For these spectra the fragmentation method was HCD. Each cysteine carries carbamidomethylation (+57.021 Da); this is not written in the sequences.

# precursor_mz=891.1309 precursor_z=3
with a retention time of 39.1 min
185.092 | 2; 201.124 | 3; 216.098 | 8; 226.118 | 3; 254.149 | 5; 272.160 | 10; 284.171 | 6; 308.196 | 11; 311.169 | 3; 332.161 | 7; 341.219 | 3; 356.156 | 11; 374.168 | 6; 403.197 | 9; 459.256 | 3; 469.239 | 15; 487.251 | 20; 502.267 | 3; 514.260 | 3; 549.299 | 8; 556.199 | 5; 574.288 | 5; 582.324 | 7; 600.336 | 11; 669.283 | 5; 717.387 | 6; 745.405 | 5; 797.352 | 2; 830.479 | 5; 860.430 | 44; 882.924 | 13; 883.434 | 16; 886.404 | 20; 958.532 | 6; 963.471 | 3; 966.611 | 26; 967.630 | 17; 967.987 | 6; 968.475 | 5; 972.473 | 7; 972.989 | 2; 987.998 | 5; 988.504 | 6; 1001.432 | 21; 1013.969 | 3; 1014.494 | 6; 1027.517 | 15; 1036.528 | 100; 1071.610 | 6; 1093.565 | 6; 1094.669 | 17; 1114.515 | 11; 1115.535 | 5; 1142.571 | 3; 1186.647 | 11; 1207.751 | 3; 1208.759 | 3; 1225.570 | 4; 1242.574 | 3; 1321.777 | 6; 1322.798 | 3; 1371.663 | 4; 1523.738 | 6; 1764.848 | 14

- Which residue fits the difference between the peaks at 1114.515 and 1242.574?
  Gap of 128.059 observed, consistent with residue mass 128.059 for glutamine (Q).

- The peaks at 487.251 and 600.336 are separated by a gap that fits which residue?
  The separation is 113.085, consistent with leucine or isoleucine (L/I) at residue mass 113.084.

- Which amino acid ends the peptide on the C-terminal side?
  Lysine, written K.

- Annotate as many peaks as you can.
  284.17 -> y2 | 514.26 -> y4 | 886.40 -> y7 | 1001.43 -> y8 | 1114.52 -> y9 | 1242.57 -> y10 | 1523.74 -> y13 | 1764.85 -> y16 | 882.92 -> y16++ | 988.00 -> y18++ | 1036.53 -> y19++ | 201.12 -> b2 | 487.25 -> b5 | 600.34 -> b6 | 1027.52 -> y19-H2O++ | 311.17 -> b3-H2O | 469.24 -> b5-H2O | 582.32 -> b6-H2O | 459.26 -> a5 | 185.09 -> int(SP) | 216.10 -> int(SQ) | 254.15 -> int(SAL-H2O) | 272.16 -> int(SAL) | 308.20 -> int(LPP) | 374.17 -> int(SQSA) | 549.30 -> int(PPLPGS) | 988.50 -> y18++ 13C

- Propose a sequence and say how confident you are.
  ISQSALPPLPGSPAIQIN[Deamidated]GEWETHK (confidence 99%)

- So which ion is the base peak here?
  m/z 1036.528, ion y19++, the last 19 residues (PPLPGSPAIQINGEWETHK), charge 2+.

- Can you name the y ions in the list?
  y2, y4, y7, y8, y9, y10, y13, y16, y18 and y19.